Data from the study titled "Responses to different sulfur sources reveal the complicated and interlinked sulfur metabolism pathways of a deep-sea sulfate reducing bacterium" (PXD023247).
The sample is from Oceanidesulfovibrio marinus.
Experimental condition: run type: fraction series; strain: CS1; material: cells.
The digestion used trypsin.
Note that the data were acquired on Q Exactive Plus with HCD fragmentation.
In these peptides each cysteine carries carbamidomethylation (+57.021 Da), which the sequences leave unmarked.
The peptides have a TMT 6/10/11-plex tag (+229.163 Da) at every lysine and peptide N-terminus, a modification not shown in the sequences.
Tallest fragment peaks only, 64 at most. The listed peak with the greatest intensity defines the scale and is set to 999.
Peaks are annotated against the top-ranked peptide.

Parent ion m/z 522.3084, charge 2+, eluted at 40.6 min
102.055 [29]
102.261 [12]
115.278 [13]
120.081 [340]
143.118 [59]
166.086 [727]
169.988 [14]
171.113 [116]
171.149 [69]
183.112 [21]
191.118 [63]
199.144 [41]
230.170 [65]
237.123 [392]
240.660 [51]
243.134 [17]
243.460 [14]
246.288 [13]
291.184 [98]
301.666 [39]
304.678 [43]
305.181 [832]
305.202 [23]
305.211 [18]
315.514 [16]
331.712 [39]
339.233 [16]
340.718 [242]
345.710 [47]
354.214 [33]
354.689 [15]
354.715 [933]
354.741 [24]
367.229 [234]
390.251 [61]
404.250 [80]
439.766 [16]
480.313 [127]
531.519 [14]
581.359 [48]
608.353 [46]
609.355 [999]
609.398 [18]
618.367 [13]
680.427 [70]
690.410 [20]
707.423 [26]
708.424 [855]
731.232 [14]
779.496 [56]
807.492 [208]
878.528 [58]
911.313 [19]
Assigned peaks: 166.086 y1 | 237.123 y2 | 367.229 b1 | 480.313 b2 | 609.355 b3 | 708.424 b4 | 354.715 b4^2 | 807.492 b5 | 404.250 b5^2 | 878.528 b6 | 439.766 b6^2 | 690.410 b4-H2O | 345.710 b4-H2O^2 | 339.233 a1 | 581.359 a3 | 680.427 a4 | 779.496 a5 | 143.118 int. VA-CO | 171.113 int. VA | 171.149 int. VV-CO | 199.144 int. VV | 243.134 int. LE | 102.055 immonium E | 120.081 immonium F | 230.170 tag ion
Proposed peptide: HLEVVAF
ID confidence: 98%
Next best: nothing close
Modifications: only the fixed ones
Explained intensity: 75%
Precursor neutral mass: 1042.602 Da
Termini: one end was not made by the enzyme